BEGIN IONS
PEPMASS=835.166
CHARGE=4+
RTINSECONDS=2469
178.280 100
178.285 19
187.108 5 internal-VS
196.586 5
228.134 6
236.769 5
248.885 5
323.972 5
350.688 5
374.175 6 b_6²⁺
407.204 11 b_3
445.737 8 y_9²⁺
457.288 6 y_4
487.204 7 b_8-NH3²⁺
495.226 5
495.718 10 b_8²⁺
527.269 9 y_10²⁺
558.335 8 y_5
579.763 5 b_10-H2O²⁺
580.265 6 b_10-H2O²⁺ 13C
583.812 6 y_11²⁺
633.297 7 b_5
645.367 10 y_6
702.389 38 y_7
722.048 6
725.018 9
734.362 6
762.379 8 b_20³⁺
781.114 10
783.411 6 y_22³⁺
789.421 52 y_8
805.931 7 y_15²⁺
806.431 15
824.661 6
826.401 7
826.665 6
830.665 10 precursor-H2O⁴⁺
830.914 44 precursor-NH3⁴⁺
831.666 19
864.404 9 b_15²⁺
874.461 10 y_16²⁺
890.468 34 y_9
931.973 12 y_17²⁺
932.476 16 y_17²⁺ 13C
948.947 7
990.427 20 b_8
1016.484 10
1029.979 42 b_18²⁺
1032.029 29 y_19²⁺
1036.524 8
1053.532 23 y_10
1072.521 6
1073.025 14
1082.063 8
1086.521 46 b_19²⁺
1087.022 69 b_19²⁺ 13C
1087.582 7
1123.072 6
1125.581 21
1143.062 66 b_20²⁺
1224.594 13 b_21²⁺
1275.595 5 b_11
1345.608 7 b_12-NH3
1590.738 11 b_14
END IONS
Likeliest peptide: RYSPENQDVSVSLDHPAYIIYTSGSTGRPK - very strong
PTMs: none | Explained intensity: 67% | Backbone bonds with an ion: 17 of 29 | Protein match: Dimodular nonribosomal peptide synthase (dhbF, P45745) | Position in protein: 591-620 | Taxon: Bacillus subtilis | Precursor neutral mass: 3336.635 Da | Order not fixed by the main ion series: R1-S3, P4-E5, Q7-D8, V9-V11, S12-L13, P16-Y18, G27-K30

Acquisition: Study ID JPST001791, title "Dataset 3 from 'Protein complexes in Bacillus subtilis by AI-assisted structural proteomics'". The sample comes from Bacillus subtilis subsp. subtilis str. 168. Recorded for this sample: strain: 168; material: cells, soluble proteome; treatment: in-cell crosslinking with DSSO; extract: crosslinked peptides enriched by cation exchange and size exclusion chromatography. The peptides come from proteins digested with trypsin. Instrument: Orbitrap Fusion Lumos.